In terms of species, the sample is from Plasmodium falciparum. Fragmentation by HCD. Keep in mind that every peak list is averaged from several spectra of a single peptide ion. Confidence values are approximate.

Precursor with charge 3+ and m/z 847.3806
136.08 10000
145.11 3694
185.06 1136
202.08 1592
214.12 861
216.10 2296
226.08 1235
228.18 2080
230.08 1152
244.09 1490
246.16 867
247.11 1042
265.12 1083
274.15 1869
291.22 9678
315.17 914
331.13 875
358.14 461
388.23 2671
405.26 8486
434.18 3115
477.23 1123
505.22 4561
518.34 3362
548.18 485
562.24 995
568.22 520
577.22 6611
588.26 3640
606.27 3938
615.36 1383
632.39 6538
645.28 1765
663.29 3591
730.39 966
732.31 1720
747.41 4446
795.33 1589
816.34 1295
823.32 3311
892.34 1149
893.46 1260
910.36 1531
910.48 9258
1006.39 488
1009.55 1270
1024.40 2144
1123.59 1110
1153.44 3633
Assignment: [iTRAQ4plex]-EC[Carbamidomethyl]ATGC[Carbamidomethyl]SNEYTNVYDNLNK[iTRAQ4plex] (confident, 99%)
Elemental formula: C99[13C]6H162N28[15N]2O39S2
Calculated mass: 2539.1199 Da
Backbone bonds with an ion: 17 of 18
Residues the ladder does not order: Y10-T11
Annotation:
136.08 10000 = imm. Y
145.11 3694 = tag ion
185.06 1136 = ?
202.08 1592 = int. SN
214.12 861 = int. NV
216.10 2296 = int. TN
226.08 1235 = int. NE-18
228.18 2080 = ?
230.08 1152 = int. DN
244.09 1490 = int. NE
246.16 867 = a1
247.11 1042 = int. YT-18
265.12 1083 = int. YT
274.15 1869 = b1
291.22 9678 = y1
315.17 914 = int. TNV
331.13 875 = int. SNE
358.14 461 = ?
388.23 2671 = y2-17
405.26 8486 = y2
434.18 3115 = b2
477.23 1123 = a3
505.22 4561 = b3
518.34 3362 = y3
548.18 485 = ?
562.24 995 = ?
568.22 520 = ?
577.22 6611 = ?
588.26 3640 = b4-18
606.27 3938 = b4
615.36 1383 = y4-17
632.39 6538 = y4
645.28 1765 = b5-18
663.29 3591 = b5
730.39 966 = y5-17
732.31 1720 = ?
747.41 4446 = y5
795.33 1589 = a6
816.34 1295 = ?
823.32 3311 = b6
892.34 1149 = b7-18
893.46 1260 = y6-17
910.36 1531 = b7
910.48 9258 = y6
1006.39 488 = b8-18
1009.55 1270 = y7
1024.40 2144 = b8
1123.59 1110 = y8
1153.44 3633 = b9